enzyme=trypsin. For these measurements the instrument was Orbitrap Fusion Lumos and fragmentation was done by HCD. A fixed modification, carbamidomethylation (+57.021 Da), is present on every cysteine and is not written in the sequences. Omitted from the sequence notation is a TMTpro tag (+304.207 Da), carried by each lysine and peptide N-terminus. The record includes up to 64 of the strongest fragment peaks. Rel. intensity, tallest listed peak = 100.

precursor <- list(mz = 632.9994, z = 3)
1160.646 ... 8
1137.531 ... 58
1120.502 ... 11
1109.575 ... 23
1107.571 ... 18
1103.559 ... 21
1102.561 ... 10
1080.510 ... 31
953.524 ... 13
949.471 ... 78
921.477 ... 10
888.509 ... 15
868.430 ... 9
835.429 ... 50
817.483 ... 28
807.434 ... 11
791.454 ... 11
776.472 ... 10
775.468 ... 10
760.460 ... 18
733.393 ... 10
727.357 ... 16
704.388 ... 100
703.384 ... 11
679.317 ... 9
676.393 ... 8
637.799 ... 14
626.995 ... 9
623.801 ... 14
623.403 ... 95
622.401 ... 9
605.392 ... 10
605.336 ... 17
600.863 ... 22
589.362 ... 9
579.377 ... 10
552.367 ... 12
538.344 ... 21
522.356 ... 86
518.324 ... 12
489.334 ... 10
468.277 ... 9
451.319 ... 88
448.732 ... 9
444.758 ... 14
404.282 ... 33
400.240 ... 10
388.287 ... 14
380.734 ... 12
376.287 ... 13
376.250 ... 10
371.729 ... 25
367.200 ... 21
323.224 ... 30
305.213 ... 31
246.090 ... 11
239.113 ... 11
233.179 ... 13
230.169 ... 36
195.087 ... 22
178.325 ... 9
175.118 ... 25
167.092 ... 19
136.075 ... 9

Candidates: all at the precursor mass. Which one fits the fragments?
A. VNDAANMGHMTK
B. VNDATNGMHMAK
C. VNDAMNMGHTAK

C, namely VNDAMNMGHTAK. Looking at matched b and y ions, we get 5 for A, 5 for B and 14 for C.

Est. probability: 0.98
Peak assignments: 167.092 int. GH-CO, 195.087 int. GH, 239.113 int. HT, 246.090 int. MN, 305.213 whole tag, 371.729 y4-H2O 2+, 376.287 a1, 380.734 y4 2+, 400.240 y5-H2O 2+, 404.282 b1, 451.319 y1, 518.324 b2, 522.356 y2, 605.392 y3-H2O, 623.403 y3, 626.995 precursor-H2O 3+, 637.799 b9 2+, 676.393 a4, 679.317 b10-H2O 2+, 704.388 b4, 760.460 y4, 807.434 a5, 817.483 y5, 835.429 b5, 921.477 a6, 949.471 b6, 1080.510 b7, 1120.502 b8-NH3, 1137.531 b8